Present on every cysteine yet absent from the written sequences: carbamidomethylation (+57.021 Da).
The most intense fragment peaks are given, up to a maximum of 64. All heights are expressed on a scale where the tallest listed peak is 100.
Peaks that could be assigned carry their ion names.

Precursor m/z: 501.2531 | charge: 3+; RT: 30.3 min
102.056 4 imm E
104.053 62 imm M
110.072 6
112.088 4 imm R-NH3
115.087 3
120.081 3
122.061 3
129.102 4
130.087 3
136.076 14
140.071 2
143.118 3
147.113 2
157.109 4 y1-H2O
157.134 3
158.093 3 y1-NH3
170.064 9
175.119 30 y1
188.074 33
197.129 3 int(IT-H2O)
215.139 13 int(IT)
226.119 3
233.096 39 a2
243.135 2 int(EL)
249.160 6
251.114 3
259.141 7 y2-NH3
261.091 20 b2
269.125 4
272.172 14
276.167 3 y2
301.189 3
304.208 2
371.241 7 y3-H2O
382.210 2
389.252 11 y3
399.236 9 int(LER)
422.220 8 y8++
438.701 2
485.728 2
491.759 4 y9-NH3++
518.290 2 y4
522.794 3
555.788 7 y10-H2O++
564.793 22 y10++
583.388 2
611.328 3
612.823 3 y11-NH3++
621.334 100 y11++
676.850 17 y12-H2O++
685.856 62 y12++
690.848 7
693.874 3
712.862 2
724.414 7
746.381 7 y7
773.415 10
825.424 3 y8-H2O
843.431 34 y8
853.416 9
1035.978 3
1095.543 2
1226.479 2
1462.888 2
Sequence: MELERPGGNEITR [0.99]
Molecular formula: C61H104N20O22S
Precursor mass error: +1.3 ppm
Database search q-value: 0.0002
Taxon: Homo sapiens
Observed mass: 1500.737 Da

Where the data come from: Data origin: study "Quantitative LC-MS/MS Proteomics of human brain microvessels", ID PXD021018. Sample species: Homo sapiens. Digested with trypsin. Setup: Q Exactive HF, HCD.